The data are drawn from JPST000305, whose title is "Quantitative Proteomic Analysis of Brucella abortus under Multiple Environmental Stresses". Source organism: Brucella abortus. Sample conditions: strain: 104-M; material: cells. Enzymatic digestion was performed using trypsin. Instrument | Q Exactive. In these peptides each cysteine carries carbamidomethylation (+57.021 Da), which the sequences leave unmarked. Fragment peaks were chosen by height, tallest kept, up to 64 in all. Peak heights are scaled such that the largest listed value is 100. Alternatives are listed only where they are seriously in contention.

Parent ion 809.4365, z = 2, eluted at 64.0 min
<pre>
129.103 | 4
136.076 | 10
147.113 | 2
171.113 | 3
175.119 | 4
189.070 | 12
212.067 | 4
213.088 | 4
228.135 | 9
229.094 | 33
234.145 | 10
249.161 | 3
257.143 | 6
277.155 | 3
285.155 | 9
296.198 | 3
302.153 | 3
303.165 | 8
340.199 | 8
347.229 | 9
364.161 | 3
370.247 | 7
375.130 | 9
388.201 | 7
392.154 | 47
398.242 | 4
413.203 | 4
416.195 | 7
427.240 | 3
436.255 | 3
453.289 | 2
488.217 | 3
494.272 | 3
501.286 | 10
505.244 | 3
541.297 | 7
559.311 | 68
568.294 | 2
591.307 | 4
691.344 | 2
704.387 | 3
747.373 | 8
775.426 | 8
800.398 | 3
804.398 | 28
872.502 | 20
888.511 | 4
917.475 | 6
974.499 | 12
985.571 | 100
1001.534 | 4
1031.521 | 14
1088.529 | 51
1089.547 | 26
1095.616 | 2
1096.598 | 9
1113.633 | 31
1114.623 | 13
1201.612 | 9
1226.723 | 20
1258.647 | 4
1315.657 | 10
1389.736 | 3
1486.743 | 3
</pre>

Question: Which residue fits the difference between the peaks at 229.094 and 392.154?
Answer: Observed difference: 163.060. Matching residue: tyrosine (Y). Residue mass: 163.063.

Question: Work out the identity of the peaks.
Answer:
136.076  immonium Y
175.119  y1
212.067  b2-17
229.094  b2
249.161  int. YL-28
277.155  int. YL
364.161  a3
375.130  b3-17
392.154  b3
436.255  y8-17(2+)
488.217  b4-17
505.244  b4
591.307  y5
704.387  y6
775.426  y7
888.511  y8
985.571  y9
1095.616  y10-18
1096.598  b10-18
1113.633  y10
1226.723  y11

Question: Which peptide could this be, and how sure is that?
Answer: NNYLQPLALSLSER (confidence 0.98)
Probable co-eluting peptide: MGLGGLGGGLGGMPDLSK, 2+, precursor 808.91. Ions: y1 147.113, b2 189.070, y2 234.145, b3 302.153, y3 347.229, b5 416.195, y5 559.311, y7 747.373, y8 804.398, y9 917.475, y10 974.499, y11 1031.521, y14 1258.647